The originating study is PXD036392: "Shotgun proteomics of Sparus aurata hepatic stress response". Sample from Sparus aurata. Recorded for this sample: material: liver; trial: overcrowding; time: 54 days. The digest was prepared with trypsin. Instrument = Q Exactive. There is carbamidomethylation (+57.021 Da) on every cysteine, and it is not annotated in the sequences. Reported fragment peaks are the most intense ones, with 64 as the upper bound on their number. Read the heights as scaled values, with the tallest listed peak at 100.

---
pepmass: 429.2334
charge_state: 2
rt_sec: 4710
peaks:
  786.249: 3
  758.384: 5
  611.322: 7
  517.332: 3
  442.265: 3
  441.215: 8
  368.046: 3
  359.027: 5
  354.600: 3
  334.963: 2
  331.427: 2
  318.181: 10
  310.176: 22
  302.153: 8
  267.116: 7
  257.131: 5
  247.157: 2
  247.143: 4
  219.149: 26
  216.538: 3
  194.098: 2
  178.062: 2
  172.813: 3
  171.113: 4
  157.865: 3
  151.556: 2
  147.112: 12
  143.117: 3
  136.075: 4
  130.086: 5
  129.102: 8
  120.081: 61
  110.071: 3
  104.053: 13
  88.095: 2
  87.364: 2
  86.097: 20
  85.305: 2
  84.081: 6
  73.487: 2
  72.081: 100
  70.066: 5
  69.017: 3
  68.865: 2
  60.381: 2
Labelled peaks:
| m/z | ion |
|---|---|
| 147.112 | y1 |
| 310.176 | y2 |
| 441.215 | y3 |
| 611.322 | y5 |
| 758.384 | y6 |
| 247.143 | b2 |
| 129.102 | y1-H2O |
| 130.086 | y1-NH3 |
| 219.149 | a2 |
| 143.117 | int. GL-CO |
| 171.113 | int. GL |
| 302.153 | int. GLM |
| 318.181 | int. FGL |
| 72.081 | immonium V |
| 84.081 | immonium K-NH3 |
| 86.097 | immonium L/I |
| 104.053 | immonium M |
| 120.081 | immonium F |
| 136.075 | immonium Y |
Ranking:
#1 VFGLMYK | very high, 99%
Modified residues: none; Monoisotopic mass: 856.4517 Da; Explained intensity: 81%; Bonds covered: 5 of 6; Protein: Lysosome membrane protein 2-like (LOC115592573, A0A671V3F1); Protein positions: 200-206; Organism: Sparus aurata; Order taken from the database: G3-L4